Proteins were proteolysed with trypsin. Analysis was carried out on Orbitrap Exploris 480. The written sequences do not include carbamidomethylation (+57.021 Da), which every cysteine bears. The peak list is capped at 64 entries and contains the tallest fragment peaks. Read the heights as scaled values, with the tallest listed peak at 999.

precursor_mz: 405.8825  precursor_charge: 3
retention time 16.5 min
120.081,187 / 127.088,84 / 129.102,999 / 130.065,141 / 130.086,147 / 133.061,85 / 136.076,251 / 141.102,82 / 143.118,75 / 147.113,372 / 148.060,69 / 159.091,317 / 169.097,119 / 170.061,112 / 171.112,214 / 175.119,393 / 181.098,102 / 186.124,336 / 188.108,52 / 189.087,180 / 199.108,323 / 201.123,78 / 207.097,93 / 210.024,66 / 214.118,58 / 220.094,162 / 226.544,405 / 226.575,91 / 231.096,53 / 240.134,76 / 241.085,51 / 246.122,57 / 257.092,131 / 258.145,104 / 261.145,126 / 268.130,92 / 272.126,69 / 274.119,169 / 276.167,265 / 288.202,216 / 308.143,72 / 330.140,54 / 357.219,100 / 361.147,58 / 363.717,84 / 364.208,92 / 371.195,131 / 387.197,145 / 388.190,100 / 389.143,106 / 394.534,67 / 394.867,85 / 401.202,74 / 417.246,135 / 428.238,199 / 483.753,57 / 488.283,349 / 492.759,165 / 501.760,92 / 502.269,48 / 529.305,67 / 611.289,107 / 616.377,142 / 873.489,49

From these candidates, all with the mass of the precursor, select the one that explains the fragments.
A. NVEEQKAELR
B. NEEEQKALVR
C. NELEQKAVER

A, sequence NVEEQKAELR.

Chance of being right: 0.99
Marked peaks: y1 (175.119); y2 (288.202); y3 (417.246); y4 (488.283); y5 (616.377); y7 (873.489); y8^2+ (501.760); b2 (214.118); y6-18^2+ (363.717); y6-17^2+ (364.208); y7-18^2+ (428.238); y8-18^2+ (492.759); a2 (186.124)